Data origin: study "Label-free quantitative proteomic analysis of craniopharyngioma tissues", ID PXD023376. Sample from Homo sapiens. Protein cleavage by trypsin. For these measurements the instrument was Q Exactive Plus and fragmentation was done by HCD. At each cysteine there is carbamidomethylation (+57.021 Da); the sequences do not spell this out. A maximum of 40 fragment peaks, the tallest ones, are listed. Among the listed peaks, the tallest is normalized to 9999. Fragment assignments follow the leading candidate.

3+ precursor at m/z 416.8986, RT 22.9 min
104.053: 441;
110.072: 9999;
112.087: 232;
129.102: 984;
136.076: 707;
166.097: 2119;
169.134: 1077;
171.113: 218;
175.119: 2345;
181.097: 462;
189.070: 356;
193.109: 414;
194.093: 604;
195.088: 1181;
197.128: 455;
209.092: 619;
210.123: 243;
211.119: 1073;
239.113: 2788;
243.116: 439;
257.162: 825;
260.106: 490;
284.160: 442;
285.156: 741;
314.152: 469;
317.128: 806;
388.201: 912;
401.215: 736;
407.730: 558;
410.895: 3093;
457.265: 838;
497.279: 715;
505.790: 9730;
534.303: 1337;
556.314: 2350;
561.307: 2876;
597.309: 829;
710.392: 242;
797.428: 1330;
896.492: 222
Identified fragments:
mz,ion
175.12,y1 +R
401.22,y3 +PE
407.73,y7++
457.27,y8++ +V
505.79,y9++ +P
556.31,y10++ +T
239.11,b2 +HT
597.31,y5-NH3
710.39,y6-NH3
797.43,y7-NH3
896.49,y8-NH3
497.28,y9-NH3++
211.12,a2
410.90,parent-H2O+++
169.13,int PV-CO
171.11,int LG
197.13,int PV
284.16,int PVS
110.07,imm. H
112.09,imm. R-NH3
Sequences that fit: {"HTPVSLGRPER": 0.99}
Mods: none | Formula: C53H89N19O16 | Intensity explained: 70% | Cleavages seen: 6 of 10 | Species: Homo sapiens | Cleavage: one end was not made by the enzyme